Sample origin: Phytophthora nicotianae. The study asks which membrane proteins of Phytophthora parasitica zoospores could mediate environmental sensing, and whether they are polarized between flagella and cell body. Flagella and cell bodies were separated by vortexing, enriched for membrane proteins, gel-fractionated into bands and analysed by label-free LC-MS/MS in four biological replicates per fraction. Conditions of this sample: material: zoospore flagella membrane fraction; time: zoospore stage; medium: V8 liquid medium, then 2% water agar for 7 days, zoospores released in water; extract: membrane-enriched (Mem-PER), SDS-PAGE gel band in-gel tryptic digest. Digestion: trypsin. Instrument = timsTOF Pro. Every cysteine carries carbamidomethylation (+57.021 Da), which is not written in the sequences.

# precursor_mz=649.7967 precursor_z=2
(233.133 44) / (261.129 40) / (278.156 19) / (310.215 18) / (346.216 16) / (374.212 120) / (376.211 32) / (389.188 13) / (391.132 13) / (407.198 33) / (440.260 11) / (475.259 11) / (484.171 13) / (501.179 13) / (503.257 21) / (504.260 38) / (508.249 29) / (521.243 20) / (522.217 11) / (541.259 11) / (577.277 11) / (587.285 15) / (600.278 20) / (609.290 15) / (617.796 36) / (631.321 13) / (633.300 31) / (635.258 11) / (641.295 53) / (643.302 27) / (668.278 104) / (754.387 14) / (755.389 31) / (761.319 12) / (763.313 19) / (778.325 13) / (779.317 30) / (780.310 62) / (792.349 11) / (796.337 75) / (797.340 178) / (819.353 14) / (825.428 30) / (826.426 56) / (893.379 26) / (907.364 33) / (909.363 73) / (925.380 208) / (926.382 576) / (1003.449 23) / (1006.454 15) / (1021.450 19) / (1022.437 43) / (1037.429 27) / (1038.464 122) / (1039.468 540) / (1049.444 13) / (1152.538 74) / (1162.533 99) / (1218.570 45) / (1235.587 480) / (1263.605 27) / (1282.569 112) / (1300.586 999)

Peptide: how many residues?
Residue count: 10.

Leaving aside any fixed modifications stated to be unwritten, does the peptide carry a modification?
Yes, namely oxidation on M1.

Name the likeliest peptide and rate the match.
M(ox)LIEQCTEMK (almost certain, 99%)

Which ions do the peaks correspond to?
- 925.380: y7
- 1038.464: y8
- 374.212: b3
- 668.278: y5
- 796.337: y6
- 233.133: a2
- 261.129: b2
- 617.796: parent-CH4SO++
- 407.198: y3
- 907.364: y7-H2O
- 779.317: y6-NH3
- 508.249: y4
- 503.257: b4
- 1021.450: b8
- 278.156: y2
- 310.215: b3-CH4SO
- 346.216: a3
- 778.325: y6-H2O
- 389.188: y3-H2O
- 631.321: b5
- 475.259: a4

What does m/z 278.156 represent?
That peak, m/z 278.156, is y2: the last 2 residues (MK), charge 1+.